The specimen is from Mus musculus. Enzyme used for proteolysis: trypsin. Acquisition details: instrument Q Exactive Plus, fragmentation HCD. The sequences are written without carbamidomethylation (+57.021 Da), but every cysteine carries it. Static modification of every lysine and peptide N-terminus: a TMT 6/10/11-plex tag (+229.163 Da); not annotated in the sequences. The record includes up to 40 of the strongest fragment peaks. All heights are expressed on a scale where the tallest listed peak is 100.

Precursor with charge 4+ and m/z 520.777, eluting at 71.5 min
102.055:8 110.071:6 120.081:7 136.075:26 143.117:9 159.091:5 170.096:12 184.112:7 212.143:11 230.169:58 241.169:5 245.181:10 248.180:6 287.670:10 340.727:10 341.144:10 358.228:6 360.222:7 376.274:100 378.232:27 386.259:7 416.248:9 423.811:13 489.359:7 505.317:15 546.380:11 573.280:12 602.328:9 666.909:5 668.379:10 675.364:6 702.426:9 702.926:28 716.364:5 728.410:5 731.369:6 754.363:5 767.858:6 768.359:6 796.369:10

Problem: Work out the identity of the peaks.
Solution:
376.274  y1 +K
489.359  y2 +I
245.181  y2(2+)
546.380  y3 +G
675.364  y9(2+)
416.248  b1 +W
602.328  b2 +W
731.369  b3 +E
573.280  b6(2+) +EER
767.858  b9(2+) +YPE
796.369  b10(2+) +G
102.055  imm(E)
136.075  imm(Y)
159.091  imm(W)
230.169  tag ion
768.359  b9(2+) iso1

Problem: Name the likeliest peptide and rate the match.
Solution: WWEEERYPEGIK - very strong, 99%

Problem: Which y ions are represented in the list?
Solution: y1, y2, y3 and y9.

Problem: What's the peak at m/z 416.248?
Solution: m/z 416.248 is labelled b1, which refers to the first residue (W), charge 1+.

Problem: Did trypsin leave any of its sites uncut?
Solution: 1; cleavage was missed after R6.

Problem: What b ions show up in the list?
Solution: b1, b2, b3, b6, b9 and b10.